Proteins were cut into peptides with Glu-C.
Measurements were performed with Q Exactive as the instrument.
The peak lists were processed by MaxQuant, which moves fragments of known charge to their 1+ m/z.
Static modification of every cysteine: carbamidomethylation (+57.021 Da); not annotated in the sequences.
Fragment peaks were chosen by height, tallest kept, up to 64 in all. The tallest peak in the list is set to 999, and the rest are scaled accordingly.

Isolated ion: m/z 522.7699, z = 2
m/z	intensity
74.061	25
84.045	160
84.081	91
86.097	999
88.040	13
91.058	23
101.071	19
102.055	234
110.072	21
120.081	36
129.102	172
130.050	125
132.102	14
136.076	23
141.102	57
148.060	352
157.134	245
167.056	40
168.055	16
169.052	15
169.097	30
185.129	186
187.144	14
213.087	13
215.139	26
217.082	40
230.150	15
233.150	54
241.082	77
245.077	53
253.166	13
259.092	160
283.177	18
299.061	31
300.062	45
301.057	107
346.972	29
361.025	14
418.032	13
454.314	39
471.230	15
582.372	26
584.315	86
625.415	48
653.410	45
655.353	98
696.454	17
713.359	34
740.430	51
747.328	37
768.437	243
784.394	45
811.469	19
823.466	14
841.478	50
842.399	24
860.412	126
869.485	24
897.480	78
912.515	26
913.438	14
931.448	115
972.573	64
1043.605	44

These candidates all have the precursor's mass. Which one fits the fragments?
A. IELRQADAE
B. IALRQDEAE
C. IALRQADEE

The peptide is IALRQADEE (C). Matched ions (b and y): 3 for A, 8 for B and 10 for C.

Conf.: almost certain, 99%
Explained peaks: 84.045 (immonium E-H2O), 86.097 (immonium L/I), 88.040 (immonium D), 101.071 (immonium Q), 102.055 (immonium E), 130.050 (y1-H2O), 148.060 (y1), 157.134 (a2), 185.129 (b2), 217.082 (int. DE-CO), 245.077 (int. DE), 259.092 (y2-H2O), 283.177 (b5-NH3²⁺), 454.314 (b4), 471.230 (int. RQAD), 582.372 (b5), 625.415 (a6), 653.410 (b6), 747.328 (y6), 768.437 (b7), 842.399 (y7-H2O), 860.412 (y7), 869.485 (a8), 897.480 (b8), 913.438 (y8-H2O), 931.448 (y8)